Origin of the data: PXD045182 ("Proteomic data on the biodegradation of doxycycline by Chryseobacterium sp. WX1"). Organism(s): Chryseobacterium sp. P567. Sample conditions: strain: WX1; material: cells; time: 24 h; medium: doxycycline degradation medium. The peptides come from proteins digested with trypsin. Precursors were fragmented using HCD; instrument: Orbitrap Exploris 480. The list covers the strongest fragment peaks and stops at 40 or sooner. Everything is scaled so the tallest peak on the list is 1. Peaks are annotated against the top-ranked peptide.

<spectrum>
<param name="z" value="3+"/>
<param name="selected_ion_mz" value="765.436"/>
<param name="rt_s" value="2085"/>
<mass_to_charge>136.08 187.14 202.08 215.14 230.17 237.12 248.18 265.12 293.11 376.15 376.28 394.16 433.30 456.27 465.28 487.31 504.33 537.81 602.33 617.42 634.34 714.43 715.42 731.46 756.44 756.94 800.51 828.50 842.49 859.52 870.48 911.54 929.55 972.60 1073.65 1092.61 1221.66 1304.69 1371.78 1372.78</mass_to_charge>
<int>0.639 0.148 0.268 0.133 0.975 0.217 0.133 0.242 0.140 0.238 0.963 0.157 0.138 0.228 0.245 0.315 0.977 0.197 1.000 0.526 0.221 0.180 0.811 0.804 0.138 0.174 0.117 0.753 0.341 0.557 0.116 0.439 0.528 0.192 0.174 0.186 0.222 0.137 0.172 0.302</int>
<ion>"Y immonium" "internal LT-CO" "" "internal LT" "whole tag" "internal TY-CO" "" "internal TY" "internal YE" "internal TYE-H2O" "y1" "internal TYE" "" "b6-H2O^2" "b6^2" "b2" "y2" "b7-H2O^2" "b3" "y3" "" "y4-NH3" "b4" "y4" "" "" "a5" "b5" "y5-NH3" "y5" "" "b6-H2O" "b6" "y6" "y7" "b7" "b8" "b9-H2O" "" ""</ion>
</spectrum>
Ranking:
  K[TMT6plex]EDILTYETLQNLQK[TMT6plex] (prob. 0.98)
Molecular formula: C97[13C]8H174N22[15N]2O32
Monoisotopic mass: 2293.2935 Da
Bond coverage: 13 of 14
From protein: Ribosome-binding ATPase YchF (ychF, A0A0N1KUG5)
Order not fixed by the main ion series: K1-E2